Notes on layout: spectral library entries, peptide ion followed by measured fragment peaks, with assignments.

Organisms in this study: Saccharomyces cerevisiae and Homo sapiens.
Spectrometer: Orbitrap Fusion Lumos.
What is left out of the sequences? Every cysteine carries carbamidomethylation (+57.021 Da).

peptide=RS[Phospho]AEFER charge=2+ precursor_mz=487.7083
112.087 / 2 = immonium R-NH3
129.103 / 4
167.082 / 1
175.120 / 8 = y1
208.109 / 1
304.162 / 1 = y2
352.181 / 1
360.694 / 15
386.691 / 1
395.205 / 2
400.196 / 1
409.203 / 3
412.690 / 2
415.203 / 5
418.250 / 1
421.202 / 6
423.716 / 83
429.716 / 39
430.709 / 2
438.266 / 2
438.721 / 100 = precursor-H3PO4²⁺
439.258 / 2
443.237 / 1
447.727 / 6
470.189 / 4
606.301 / 3
690.324 / 1
702.321 / 2 = b6-H3PO4
720.332 / 1 = y6-H3PO4
800.369 / 1
Match confidence: firm

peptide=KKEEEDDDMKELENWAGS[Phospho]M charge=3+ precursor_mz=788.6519
159.092 / 34 = immonium W
169.097 / 6
175.072 / 5
175.120 / 13
178.274 / 58
190.054 / 9
197.129 / 6
198.088 / 8
201.124 / 6
215.140 / 6
216.099 / 5 = EN-CO internal
219.081 / 23 = y2-H3PO4
226.119 / 5
240.135 / 6
244.093 / 5 = EN internal
254.078 / 7
257.198 / 6 = b2
272.173 / 11
276.102 / 100 = y3-H3PO4
289.086 / 12
303.204 / 5
347.140 / 15 = y4-H3PO4
359.121 / 6
374.080 / 6 = y3
426.163 / 6
490.278 / 6
529.268 / 5
529.757 / 9
533.220 / 7 = y5-H3PO4
587.752 / 12
651.360 / 32
680.292 / 6 = b11-H2O²⁺
689.298 / 14 = b11²⁺
691.321 / 5
745.842 / 7 = b12²⁺
755.746 / 5
755.997 / 6 = precursor-H3PO4³⁺
759.357 / 7 = b6
760.349 / 5 = b6 M+1
764.880 / 6
765.128 / 5
810.364 / 8 = b13²⁺
846.416 / 14
858.378 / 6 = b14-H2O²⁺
867.382 / 22 = b14²⁺
874.381 / 8 = b7
877.491 / 5
889.931 / 26
929.918 / 5
938.416 / 5
938.920 / 15
952.406 / 6
960.421 / 5 = b15²⁺
960.924 / 9 = b15²⁺ M+1
961.439 / 6 = b15²⁺ M+2
987.424 / 5 = b16-NH3²⁺
987.928 / 10 = b16-NH3²⁺ M+1
989.411 / 20 = b8
995.949 / 14 = b16²⁺
1076.517 / 15
1107.065 / 7
1120.450 / 18 = b9
1174.489 / 13
1248.544 / 5 = b10
Match confidence: firm

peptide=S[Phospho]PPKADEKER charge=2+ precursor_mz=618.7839
112.051 / 2
127.087 / 2
129.102 / 5
136.062 / 2
139.087 / 2
147.113 / 1
152.057 / 2
155.082 / 1
167.081 / 1 = b2-H3PO4
175.119 / 4 = y1
178.272 / 7
264.135 / 4 = b3-H3PO4
392.229 / 1 = b4-H3PO4
486.761 / 2 = y8²⁺
492.760 / 4
512.756 / 2
535.288 / 12 = y9²⁺
538.255 / 1
541.289 / 1
547.288 / 11
552.283 / 1
560.793 / 12
561.289 / 19
569.278 / 2
569.799 / 100 = precursor-H3PO4²⁺
578.296 / 1 = b6-H3PO4
609.781 / 2 = precursor-H2O²⁺
676.327 / 3 = y5
747.365 / 5 = y6
759.368 / 1
831.348 / 1
875.459 / 5 = y7
887.459 / 1
972.512 / 5 = y8
984.513 / 3
Match confidence: firm

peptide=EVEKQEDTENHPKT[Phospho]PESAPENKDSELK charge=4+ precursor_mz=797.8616
175.119 / 8
183.113 / 11
193.083 / 8
199.108 / 11 = PE-CO internal
201.124 / 39 = a2
211.108 / 10 = b2-H2O
226.156 / 17 = PK internal
227.103 / 16 = PE internal
229.119 / 19 = b2
240.135 / 38
260.197 / 45 = y2
417.223 / 9 = y7²⁺
476.273 / 30 = y4
530.272 / 86 = y9²⁺
565.791 / 13 = y10²⁺
591.301 / 23 = y5
596.308 / 9 = b5-H2O
693.357 / 10
700.318 / 9
704.974 / 9
719.396 / 12 = y6
722.354 / 29 = y13²⁺
748.887 / 28
749.876 / 21
763.873 / 11 = y14-H3PO4²⁺
764.373 / 13 = y14-H3PO4²⁺ M+1
765.361 / 10
769.118 / 12
769.370 / 10
773.374 / 9 = precursor-H3PO4⁴⁺
773.621 / 16 = precursor-H3PO4⁴⁺ M+1
773.869 / 26 = b13-H2O²⁺
778.122 / 9
782.869 / 10 = b13²⁺
789.360 / 16
793.363 / 12 = precursor-H2O⁴⁺
793.612 / 30 = precursor-NH3⁴⁺
793.864 / 42 = precursor-NH3⁴⁺ M+1
800.346 / 18
806.878 / 10
815.382 / 23
824.389 / 11 = b14-H3PO4²⁺
833.438 / 29 = y7
840.375 / 9 = b7-H2O
858.385 / 15 = b7
876.449 / 10 = y16-H3PO4²⁺
876.947 / 15 = y16-H3PO4²⁺ M+1
896.066 / 10
913.427 / 20
925.434 / 11 = y16²⁺
925.937 / 16 = y16²⁺ M+1
962.483 / 19 = y8
982.118 / 9
1007.464 / 16
1016.467 / 11 = b18-H3PO4²⁺
1059.536 / 100 = y9
1130.564 / 13 = y10
1184.513 / 12 = b10-H2O
1202.523 / 15 = b10
1217.606 / 22 = y11
1321.568 / 9 = b11-H2O
1322.569 / 11 = b11-H2O M+1
1339.582 / 17 = b11
1443.704 / 13 = y13
Match confidence: firm